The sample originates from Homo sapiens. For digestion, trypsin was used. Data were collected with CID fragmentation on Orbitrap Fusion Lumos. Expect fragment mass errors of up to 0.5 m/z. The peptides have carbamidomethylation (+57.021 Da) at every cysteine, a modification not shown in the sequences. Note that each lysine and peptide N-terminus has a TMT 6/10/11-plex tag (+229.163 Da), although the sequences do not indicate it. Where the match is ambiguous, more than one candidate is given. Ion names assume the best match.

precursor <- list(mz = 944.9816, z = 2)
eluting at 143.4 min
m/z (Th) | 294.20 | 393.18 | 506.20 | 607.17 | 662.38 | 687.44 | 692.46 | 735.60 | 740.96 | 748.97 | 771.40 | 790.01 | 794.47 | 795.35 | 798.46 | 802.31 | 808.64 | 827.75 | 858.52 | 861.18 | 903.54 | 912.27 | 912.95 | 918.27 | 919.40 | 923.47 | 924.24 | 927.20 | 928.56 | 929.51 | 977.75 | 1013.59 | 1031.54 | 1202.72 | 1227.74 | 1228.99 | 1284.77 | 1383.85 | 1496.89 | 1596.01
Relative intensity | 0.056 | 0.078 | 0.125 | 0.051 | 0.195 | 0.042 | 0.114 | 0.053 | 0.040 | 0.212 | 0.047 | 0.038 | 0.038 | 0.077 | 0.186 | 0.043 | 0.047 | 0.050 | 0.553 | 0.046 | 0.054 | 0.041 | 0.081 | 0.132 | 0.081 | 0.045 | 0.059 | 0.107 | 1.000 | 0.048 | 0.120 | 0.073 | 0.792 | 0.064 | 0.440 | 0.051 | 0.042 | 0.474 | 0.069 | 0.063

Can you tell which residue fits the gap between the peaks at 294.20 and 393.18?
Measured gap 98.98 versus residue mass 99.07: a match to valine (V).

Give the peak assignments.
294.20: y2+
393.18: y3+
506.20: y4+
662.38: y6+
858.52: y8+
1202.72: y11+
687.44: b4+
903.54: b6+
1031.54: b7+
1227.74: b9+
1284.77: b10+
1383.85: b11+
1496.89: b12+
1596.01: b13+
1013.59: b7-H2O+

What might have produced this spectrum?
ESLQDTQPVGVLVDC, confident